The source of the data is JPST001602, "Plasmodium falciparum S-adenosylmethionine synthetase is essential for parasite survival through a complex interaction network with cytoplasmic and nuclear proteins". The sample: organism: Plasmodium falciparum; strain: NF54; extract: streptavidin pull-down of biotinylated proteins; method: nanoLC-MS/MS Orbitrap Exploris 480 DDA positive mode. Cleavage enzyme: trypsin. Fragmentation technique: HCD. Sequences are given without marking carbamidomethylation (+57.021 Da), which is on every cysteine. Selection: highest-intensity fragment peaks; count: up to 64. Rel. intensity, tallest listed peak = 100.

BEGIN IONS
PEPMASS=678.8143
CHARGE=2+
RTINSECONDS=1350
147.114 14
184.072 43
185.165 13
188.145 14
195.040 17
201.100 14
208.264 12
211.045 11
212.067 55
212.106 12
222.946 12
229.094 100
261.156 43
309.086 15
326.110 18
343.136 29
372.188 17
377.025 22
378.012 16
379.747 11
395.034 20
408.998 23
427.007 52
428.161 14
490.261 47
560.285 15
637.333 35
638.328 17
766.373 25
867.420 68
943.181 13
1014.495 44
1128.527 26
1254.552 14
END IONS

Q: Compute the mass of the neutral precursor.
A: 1355.614 Da; that is (m/z − 1.00728) times 2.

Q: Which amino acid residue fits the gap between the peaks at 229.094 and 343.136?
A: The interval measures 114.042 and matches asparagine (N), residue mass 114.043.

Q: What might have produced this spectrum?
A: NNNFTEFTQNK
Est. probability: 0.99

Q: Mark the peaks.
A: 147.114 y1, 261.156 y2, 490.261 y4, 637.333 y5, 766.373 y6, 867.420 y7, 1014.495 y8, 1128.527 y9, 229.094 b2, 343.136 b3, 372.188 y3-NH3, 212.067 b2-NH3, 326.110 b3-NH3, 201.100 a2

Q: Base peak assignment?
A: What appears at m/z 229.094 is b2, namely the first 2 residues (NN), charge 1+.

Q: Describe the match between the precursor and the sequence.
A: Calc. m/z 678.8126, error +2.5 ppm.

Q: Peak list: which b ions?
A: b2 and b3.

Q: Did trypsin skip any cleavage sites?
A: Missed sites: 0.